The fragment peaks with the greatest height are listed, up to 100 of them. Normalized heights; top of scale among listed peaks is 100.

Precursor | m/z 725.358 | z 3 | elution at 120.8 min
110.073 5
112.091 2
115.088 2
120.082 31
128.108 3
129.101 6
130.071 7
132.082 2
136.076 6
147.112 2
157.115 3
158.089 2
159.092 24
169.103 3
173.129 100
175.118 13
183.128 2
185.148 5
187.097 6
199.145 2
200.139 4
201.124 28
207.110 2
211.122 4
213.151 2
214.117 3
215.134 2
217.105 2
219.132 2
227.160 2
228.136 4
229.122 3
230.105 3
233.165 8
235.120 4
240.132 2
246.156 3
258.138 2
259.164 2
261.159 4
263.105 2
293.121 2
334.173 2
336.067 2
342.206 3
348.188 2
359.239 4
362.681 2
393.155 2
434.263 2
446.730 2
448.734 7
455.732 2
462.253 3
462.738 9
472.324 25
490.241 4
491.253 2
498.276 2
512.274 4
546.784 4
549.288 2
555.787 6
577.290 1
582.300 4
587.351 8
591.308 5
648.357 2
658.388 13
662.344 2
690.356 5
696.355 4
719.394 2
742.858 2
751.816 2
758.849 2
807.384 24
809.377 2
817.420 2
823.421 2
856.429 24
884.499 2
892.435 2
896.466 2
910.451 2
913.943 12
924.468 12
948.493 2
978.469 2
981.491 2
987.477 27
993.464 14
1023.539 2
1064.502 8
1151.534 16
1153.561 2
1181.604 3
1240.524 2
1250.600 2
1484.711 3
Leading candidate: SLFDARPHVSAWC(mmts)ADILAR, firm
Modifications: methylthio (MMTS) blocking on C13
Chemical formula: C96H148N28O26S2
Theoretical neutral mass: 2173.0561 Da
Matched intensity: 75%
Backbone bonds with an ion: 15 of 18
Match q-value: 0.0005
Precursor neutral mass: 2173.052 Da
Stretches of unproven order: S1-L2, A5-R6, P7-H8
Ions assigned: 175.118 (y1) | 246.156 (y2) | 359.239 (y3) | 472.324 (y4) | 587.351 (y5) | 658.388 (y6) | 807.384 (y7) | 993.464 (y8) | 1064.502 (y9) | 1151.534 (y10) | 1250.600 (y11) | 1484.711 (y13) | 742.858 (y13^2) | 856.429 (y15^2) | 913.943 (y16^2) | 987.477 (y17^2) | 201.124 (b2) | 348.188 (b3) | 690.356 (b6) | 924.468 (b8) | 462.738 (b8^2) | 1023.539 (b9) | 512.274 (b9^2) | 555.787 (b10^2) | 1181.604 (b11) | 591.308 (b11^2) | 758.849 (b13^2) | 978.469 (y17-H2O^2) | 546.784 (b10-H2O^2) | 582.300 (b11-H2O^2) | 173.129 (a2) | 233.165 (LF-CO internal) | 235.120 (PH internal) | 261.159 (LF internal) | 263.105 (FD internal) | 336.067 (C(mmts)AD internal) | 462.253 (ARPH internal) | 490.241 (FDAR internal) | 110.073 (immonium H) | 120.082 (immonium F) | 159.092 (immonium W)

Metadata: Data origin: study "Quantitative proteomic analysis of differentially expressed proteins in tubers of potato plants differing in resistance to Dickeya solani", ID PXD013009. The biological source of the sample is Solanum tuberosum. Sample conditions: material: tuber tissue. The proteins underwent trypsin digestion. MS used: Q Exactive.